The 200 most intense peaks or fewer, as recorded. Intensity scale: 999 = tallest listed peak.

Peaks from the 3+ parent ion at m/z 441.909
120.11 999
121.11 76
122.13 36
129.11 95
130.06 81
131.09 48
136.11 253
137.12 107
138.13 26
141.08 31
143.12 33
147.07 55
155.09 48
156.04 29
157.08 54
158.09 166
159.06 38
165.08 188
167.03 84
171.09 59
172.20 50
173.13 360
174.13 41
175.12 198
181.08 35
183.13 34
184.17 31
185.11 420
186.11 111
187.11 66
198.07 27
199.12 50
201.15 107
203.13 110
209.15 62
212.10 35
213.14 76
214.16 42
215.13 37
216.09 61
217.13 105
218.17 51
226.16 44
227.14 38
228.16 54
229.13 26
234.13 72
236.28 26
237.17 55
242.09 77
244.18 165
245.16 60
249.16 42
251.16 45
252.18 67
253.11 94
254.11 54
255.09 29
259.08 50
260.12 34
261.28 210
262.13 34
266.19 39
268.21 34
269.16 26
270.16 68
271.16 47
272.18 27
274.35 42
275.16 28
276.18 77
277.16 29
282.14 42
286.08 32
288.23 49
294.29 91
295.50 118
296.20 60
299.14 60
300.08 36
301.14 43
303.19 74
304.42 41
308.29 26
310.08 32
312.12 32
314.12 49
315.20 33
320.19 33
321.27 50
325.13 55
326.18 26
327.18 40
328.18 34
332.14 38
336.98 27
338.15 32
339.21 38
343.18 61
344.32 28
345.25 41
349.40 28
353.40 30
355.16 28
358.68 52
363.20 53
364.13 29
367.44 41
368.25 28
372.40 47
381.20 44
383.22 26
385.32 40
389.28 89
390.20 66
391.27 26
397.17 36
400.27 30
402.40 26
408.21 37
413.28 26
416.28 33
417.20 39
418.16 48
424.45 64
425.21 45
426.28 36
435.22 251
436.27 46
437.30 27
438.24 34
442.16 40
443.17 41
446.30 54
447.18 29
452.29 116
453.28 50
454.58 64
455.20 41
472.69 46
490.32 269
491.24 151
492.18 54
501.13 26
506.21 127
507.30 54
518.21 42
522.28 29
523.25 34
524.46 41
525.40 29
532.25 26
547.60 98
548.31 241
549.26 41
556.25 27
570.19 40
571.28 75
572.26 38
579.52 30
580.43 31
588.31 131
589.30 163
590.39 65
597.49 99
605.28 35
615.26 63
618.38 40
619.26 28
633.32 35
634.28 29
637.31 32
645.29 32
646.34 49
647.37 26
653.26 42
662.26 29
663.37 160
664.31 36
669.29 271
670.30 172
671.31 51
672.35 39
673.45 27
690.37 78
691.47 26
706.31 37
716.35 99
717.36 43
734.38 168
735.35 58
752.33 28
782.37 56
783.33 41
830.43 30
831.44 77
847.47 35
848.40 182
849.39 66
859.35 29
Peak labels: immonium F (120.11), y1 (185.11), y3 (435.22), y4 (548.31), y7 (848.40), y6 (734.38), y10 2+ (589.30), y5 (663.37), b5 2+ (295.50), y6-H2O (716.35), y1-H2O (167.03), y7 isotope (849.39), y6 isotope (735.35), y3 isotope (436.27), y4 isotope (549.26), y5 isotope (664.31)
Putative IDs:
1. FQSLNADINK(+8)R(+10) (secure, 99%)
Modified residues: a heavy SILAC label on K10 and a heavy SILAC label on R11; Molecular formula: C44[13C]12H92N12[15N]6O18; Bond coverage: 7 of 10; From protein: Leukocyte elastase inhibitor (SERPINB1, P30740); Location: 70-80; Order not fixed by the main ion series: Q2-L4, N9-K10

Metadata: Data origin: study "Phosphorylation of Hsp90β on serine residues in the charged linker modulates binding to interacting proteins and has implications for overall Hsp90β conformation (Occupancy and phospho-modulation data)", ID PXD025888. This one is from Homo sapiens. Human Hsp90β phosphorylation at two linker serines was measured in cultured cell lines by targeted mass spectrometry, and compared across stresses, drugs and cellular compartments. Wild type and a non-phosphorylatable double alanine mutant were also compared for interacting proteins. Data were collected on Orbitrap Fusion. Fragments were measured at unit resolution, so match them within 0.5 m/z.